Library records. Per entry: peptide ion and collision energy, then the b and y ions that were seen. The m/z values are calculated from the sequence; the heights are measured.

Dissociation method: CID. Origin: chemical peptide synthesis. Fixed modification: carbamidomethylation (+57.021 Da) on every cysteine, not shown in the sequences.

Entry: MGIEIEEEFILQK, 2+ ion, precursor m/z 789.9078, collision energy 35
275.171 79 y2
302.153 89 b3
388.255 353 y3
389.229 47 y6^2
431.196 196 b4
453.750 1 y7^2
501.340 283 y4
518.271 8 y8^2
544.280 197 b5
639.335 28 y10^2
648.408 282 y5
673.323 141 b6
695.877 97 y11^2
724.388 52 y12^2
777.451 211 y6
802.365 43 b7
906.493 417 y7
931.408 149 b8
1035.536 999 y8
1078.476 287 b9
1148.620 541 y9
1191.560 485 b10
1277.662 285 y10
1304.644 188 b11
1390.746 11 y11
1432.703 150 b12
1447.768 31 y12

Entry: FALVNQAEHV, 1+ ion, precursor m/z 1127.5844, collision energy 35
332.197 3 b3
384.188 21 y3
431.265 7 b4
455.225 50 y4
545.308 7 b5
583.283 21 y5
673.367 35 b6
697.326 154 y6
744.404 90 b7
796.395 64 y7
873.446 110 b8
909.479 178 y8
980.516 21 y9
1010.505 999 b9

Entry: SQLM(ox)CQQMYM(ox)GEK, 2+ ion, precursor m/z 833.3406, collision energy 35
276.155 15 y2
329.182 98 b3
333.177 178 y3
476.217 91 b4
480.212 140 y4
595.736 11 y9^2
636.248 33 b5
643.276 246 y5
669.253 166 y10^2
725.795 999 y11^2
764.307 85 b6
774.316 273 y6
789.825 63 y12^2
892.365 81 b7
902.375 168 y7
1023.406 148 b8
1030.433 113 y8
1186.469 110 b9
1190.464 375 y9
1333.504 190 b10
1337.499 320 y10
1390.526 16 b11
1450.583 148 y11
1519.568 162 b12

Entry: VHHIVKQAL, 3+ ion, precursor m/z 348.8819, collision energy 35
132.102 212 y1
187.600 23 b3^2
203.139 38 y2
230.150 37 y4^2
237.135 170 b2
244.142 47 b4^2
279.684 275 y5^2
293.677 202 b5^2
331.198 50 y3
336.226 176 y6^2
357.724 35 b6^2
374.194 435 b3
404.756 155 y7^2
421.753 123 b7^2
457.272 774 b8^2
459.293 425 y4
473.285 999 y8^2
487.278 148 b4
558.361 238 y5
586.346 117 b5
671.445 51 y6
714.441 10 b6
808.504 1 y7
842.500 1 b7

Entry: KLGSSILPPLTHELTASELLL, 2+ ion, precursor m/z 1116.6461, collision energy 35
358.270 2 y3
386.240 1 b4
473.272 6 b5
487.313 3 y4
554.342 5 b11^2
563.311 1 y10^2
574.345 7 y5
586.356 45 b6
645.382 11 y6
670.377 5 y12^2
687.393 10 b13^2
699.440 239 b7
743.935 25 b14^2
746.429 3 y7
767.430 18 y14^2
794.459 27 b15^2
796.493 24 b8
829.977 75 b16^2
859.513 10 y8
873.493 38 b17^2
880.514 42 y16^2
893.545 85 b9
924.030 22 y17^2
938.015 159 b18^2
967.546 53 y18^2
988.556 16 y9
994.557 467 b19^2
996.057 57 y19^2
1006.630 140 b10
1051.099 999 b20^2
1052.599 81 y20^2
1107.677 43 b11
1125.615 9 y10
1226.663 22 y11
1244.736 24 b12
1339.747 9 y12
1373.779 35 b13
1436.800 16 y13
1486.863 36 b14
1533.852 377 y14
1587.911 21 b15
1646.936 78 y15
1658.948 25 b16
1745.980 6 b17
1760.020 10 y16
1847.052 3 y17
1875.022 2 b18
1934.084 2 y18
1988.106 2 b19
1991.106 2 y19

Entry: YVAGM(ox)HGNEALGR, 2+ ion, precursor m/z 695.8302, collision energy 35
232.140 79 y2
263.139 121 b2
330.177 15 y6^2
334.176 34 b3
338.150 14 b6^2
345.224 73 y3
391.198 33 b4
416.262 237 y4
423.682 7 b8^2
427.217 108 y8^2
488.203 29 b9^2
500.735 97 y9^2
529.246 339 y10^2
538.233 140 b5
545.304 118 y5
564.764 999 y11^2
580.264 43 b11^2
614.299 282 y12^2
659.347 311 y6
675.292 219 b6
716.369 534 y7
732.313 136 b7
846.356 100 b8
853.427 729 y8
975.399 265 b9
1000.463 80 y9
1046.436 55 b10
1057.484 137 y10
1128.521 257 y11
1159.520 153 b11
1216.542 35 b12
1227.590 35 y12

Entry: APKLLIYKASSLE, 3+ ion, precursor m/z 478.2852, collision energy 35
148.060 938 y1
149.100 50 b3^2
169.097 7 b2
261.145 138 y2
262.184 36 b5^2
297.192 46 b3
318.726 389 b6^2
348.177 99 y3
399.206 401 y7^2
400.257 212 b7^2
410.276 32 b4
435.209 31 y4
455.748 147 y8^2
464.305 158 b8^2
499.823 102 b9^2
506.246 96 y5
512.290 1 y9^2
523.360 462 b5
586.856 999 b11^2
632.879 57 y11^2
634.341 914 y6
636.444 569 b6
681.406 50 y12^2
797.404 479 y7
799.508 353 b7
910.488 15 y8
927.603 13 b8
998.640 4 b9
1023.572 1 y9
1085.672 2 b10
1136.656 1 y10
1172.704 1 b11

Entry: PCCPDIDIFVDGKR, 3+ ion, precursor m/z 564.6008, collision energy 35
175.119 49 y1
180.621 15 y3^2
238.135 17 y4^2
258.091 158 b2
287.669 54 y5^2
303.214 16 y2
360.235 332 y3
361.203 309 y6^2
418.121 611 b3
475.259 620 y8^2
475.262 620 y4
515.174 23 b4
531.801 155 y9^2
574.331 520 y5
589.314 44 y10^2
630.201 263 b5
637.841 441 y11^2
717.856 999 y12^2
721.399 717 y6
743.285 114 b6
759.342 10 b13^2
797.871 323 y13^2
834.483 113 y7
858.312 702 b7
949.510 68 y8
971.396 254 b8
1062.594 17 y9
1118.464 79 b9
1177.621 9 y10
1217.533 7 b10
1274.674 12 y11
1332.560 8 b11

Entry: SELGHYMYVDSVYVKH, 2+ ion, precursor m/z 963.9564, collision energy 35
284.172 65 y2
330.166 7 b3
383.240 53 y3
387.187 4 b4
491.210 13 b8^2
524.246 183 b5
546.303 160 y4
555.285 13 y9^2
598.258 16 b10^2
641.774 87 b11^2
645.372 67 y5
687.310 380 b6
691.308 77 b12^2
702.337 62 y11^2
732.404 531 y6
770.866 346 y12^2
772.840 191 b13^2
799.377 312 y13^2
818.350 366 b7
822.374 81 b14^2
847.431 292 y7
855.919 775 y14^2
886.422 170 b15^2
920.440 137 y15^2
946.499 999 y8
981.413 222 b8
1080.482 353 b9
1109.563 310 y9
1195.509 614 b10
1240.603 477 y10
1282.541 65 b11
1381.609 273 b12
1403.666 373 y11
1540.725 16 y12
1544.673 247 b13
1597.747 47 y13
1643.741 539 b14
1771.836 383 b15

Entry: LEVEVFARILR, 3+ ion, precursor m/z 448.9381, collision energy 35
144.605 1 y2^2
175.119 4 y1
201.147 3 y3^2
243.134 220 b2
279.198 3 y4^2
288.203 2 y2
314.716 5 y5^2
342.202 20 b3
388.250 17 y6^2
401.287 6 y3
437.785 46 y7^2
471.245 5 b4
502.306 127 y8^2
529.306 2 b9^2
551.840 999 y9^2
557.388 1 y4
570.313 4 b5
616.362 217 y10^2
628.425 1 y5
717.382 1 b6
775.494 1 y6
788.419 1 b7
874.562 1 y7
1057.604 1 b9